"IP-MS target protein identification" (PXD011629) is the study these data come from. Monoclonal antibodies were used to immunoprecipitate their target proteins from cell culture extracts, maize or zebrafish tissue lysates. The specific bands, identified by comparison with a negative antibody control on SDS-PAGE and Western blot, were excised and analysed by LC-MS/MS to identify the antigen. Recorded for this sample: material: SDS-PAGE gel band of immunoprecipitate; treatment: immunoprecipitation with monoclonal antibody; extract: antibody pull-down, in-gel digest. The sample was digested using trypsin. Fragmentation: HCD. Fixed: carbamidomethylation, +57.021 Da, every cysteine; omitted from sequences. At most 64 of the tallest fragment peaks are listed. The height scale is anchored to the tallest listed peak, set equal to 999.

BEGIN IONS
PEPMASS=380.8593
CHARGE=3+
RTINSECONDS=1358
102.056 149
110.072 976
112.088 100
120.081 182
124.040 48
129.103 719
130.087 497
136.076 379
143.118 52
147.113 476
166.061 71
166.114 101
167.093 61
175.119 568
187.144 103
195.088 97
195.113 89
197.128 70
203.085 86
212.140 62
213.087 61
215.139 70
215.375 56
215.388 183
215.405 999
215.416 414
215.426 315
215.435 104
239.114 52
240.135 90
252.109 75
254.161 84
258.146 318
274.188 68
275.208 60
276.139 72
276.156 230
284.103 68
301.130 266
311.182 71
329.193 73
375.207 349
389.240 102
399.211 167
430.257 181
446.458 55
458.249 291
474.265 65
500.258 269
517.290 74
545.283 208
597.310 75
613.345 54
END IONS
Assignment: KM[Oxidation]VM[Oxidation]ETIEK [almost certain, 99%]
Modified residues: oxidation on M2 and oxidation on M4
Molecular formula: C47H85N11O17S2
Calculated mass: 1139.5566 Da
Matched intensity: 28%
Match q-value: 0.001
Precursor neutral mass: 1139.556 Da
Order not fixed by the main ion series: K1-M2, M4-T6
Fragment matches:
ion	m/z
y_1-H2O	129.103
y_1-NH3	130.087
y_1	147.113
b_3	375.207
y_2-H2O	258.146
y_2	276.156
E immonium	102.056
y_3	389.240
b_2	276.139
b_2-CH4SO	212.140